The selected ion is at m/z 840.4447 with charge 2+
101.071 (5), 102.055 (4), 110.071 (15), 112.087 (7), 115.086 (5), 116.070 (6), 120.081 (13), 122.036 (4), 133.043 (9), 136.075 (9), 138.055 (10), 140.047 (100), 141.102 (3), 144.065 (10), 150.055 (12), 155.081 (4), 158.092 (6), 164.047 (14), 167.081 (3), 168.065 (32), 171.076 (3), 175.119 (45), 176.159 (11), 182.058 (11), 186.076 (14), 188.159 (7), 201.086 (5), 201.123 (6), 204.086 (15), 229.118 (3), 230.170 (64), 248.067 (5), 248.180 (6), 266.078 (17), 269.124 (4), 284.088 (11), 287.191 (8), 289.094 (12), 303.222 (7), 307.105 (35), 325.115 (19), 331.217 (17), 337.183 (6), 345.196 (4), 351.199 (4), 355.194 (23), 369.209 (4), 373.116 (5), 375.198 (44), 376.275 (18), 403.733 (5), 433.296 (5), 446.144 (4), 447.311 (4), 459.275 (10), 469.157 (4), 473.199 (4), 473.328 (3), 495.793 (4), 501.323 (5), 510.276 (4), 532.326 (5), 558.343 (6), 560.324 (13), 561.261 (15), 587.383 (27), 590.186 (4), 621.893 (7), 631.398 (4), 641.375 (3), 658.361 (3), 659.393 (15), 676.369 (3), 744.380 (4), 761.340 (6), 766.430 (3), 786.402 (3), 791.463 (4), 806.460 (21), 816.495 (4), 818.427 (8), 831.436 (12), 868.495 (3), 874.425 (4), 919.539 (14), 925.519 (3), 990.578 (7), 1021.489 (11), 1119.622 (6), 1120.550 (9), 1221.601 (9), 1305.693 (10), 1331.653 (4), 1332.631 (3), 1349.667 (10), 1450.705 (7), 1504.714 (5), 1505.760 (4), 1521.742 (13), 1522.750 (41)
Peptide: [+229.1629]-TQTVFLAQ[+0.9840]ADAER
Confidence in the match: 99%
Competing matches: none found
Mods: a TMT 6/10/11-plex tag on the N-terminus and deamidation on Q8
Formula: C70[13C]4H119N18[15N]O25
Bond coverage: 10 of 12
Taxon: Nematostella vectensis
Neutral mass: 1678.875 Da
Order taken from the database: A9-D10, A11-E12
Peak labels: y1 +R = 175.12, y3 +AE = 375.20, y5 +AD = 561.26, y7 +AQ[+0.9840] = 761.34, y8 +L = 874.43, y9 +F = 1021.49, y10 +V = 1120.55, y11 +T = 1221.60, y12 +Q = 1349.67, b1 +[+229.1629]-T = 331.22, b2 +Q = 459.28, b3 +T = 560.32, b4 +V = 659.39, b5 +F = 806.46, b6 +L = 919.54, b7 +A = 990.58, b8 +Q[+0.9840] = 1119.62, b10 +AD = 1305.69, b12 +AE = 1505.76, y1-NH3 = 158.09, y4-NH3 = 473.20, y12-H2O = 1331.65, y12-NH3 = 1332.63, b4-H2O = 641.38, a1 = 303.22, a3 = 532.33, a4 = 631.40, parent-H2O++ = 831.44, imm(Q) = 101.07, imm(E) = 102.06, imm(R-NH3) = 112.09, imm(F) = 120.08, intact tag = 230.17

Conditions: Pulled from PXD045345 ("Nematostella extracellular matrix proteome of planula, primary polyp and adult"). The biological material was derived from Nematostella vectensis. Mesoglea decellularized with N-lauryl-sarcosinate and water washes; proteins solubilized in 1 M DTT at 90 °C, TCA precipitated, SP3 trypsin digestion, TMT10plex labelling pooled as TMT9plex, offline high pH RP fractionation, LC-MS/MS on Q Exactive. Sample details: material: decellularized mesoglea (extracellular matrix). Peptides were generated by digestion with trypsin. Analysis was carried out on Q Exactive.